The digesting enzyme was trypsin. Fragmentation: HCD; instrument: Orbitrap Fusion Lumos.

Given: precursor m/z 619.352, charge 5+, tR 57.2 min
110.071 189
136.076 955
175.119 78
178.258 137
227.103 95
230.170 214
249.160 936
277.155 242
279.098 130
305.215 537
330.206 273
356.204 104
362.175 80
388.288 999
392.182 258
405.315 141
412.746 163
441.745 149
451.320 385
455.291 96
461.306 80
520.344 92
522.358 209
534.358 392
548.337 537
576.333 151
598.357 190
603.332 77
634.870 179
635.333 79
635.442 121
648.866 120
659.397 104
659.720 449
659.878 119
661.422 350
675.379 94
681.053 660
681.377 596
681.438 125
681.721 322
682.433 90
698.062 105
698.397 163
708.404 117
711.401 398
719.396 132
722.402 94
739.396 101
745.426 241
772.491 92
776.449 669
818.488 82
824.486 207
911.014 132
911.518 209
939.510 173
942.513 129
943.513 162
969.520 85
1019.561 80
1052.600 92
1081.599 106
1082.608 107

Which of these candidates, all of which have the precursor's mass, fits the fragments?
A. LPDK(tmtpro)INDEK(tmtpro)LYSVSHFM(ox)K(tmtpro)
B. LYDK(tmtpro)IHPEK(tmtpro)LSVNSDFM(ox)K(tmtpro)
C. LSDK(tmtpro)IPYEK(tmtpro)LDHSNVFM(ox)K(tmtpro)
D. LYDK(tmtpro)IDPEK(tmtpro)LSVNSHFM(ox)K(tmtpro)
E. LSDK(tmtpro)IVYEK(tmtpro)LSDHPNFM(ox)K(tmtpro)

Choice D, LYDK(tmtpro)IDPEK(tmtpro)LSVNSHFM(ox)K(tmtpro).

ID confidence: firm
Marked peaks:
110.07  immonium H
136.08  immonium Y
249.16  a2+
277.16  b2+
305.22  whole tag
392.18  b3+
412.75  b4++
441.75  y4++
451.32  y1+
534.36  y2-CH4SO+
598.36  y2+
603.33  y8-CH4SO++
635.33  y8++
661.42  DK(tmtpro)I internal
681.05  y12+++
711.40  YDK(tmtpro) internal
719.40  y13+++
745.43  y3+
772.49  PEK(tmtpro)L internal
776.45  DK(tmtpro)ID internal
818.49  y4-CH4SO+
824.49  b4+
969.52  y5+
1019.56  y6-CH4SO+
1052.60  b6+